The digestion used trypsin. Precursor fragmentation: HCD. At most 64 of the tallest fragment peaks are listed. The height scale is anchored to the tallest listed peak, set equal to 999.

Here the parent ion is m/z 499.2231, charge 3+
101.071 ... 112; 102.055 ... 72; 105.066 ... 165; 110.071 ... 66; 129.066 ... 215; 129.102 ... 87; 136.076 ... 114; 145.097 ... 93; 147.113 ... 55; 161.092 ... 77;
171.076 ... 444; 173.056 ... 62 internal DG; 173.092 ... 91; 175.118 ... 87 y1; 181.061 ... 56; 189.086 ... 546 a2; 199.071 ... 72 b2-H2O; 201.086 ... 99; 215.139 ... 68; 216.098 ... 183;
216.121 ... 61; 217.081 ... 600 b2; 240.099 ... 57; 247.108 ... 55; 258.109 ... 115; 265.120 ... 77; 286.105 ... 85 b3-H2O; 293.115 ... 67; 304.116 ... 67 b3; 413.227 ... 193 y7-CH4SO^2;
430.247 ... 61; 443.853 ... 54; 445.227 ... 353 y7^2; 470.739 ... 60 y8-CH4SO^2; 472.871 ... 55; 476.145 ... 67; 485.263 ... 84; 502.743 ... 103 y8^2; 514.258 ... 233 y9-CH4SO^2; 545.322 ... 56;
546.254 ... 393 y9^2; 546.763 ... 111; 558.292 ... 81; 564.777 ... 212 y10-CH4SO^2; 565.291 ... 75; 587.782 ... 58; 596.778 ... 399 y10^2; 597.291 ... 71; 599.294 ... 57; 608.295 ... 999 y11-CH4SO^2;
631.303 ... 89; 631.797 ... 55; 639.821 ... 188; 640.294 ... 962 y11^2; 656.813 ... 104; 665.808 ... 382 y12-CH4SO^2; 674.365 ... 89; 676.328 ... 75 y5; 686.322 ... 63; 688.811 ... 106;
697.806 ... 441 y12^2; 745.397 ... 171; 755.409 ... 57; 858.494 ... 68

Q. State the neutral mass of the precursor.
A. In daltons, 1494.647, from (m/z − 1.00728) × 3.

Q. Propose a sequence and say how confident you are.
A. TDSTSDGRPAWM[Oxidation]R
Chance of being right: 0.99
Not ruled out: n/a

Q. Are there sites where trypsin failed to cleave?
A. No.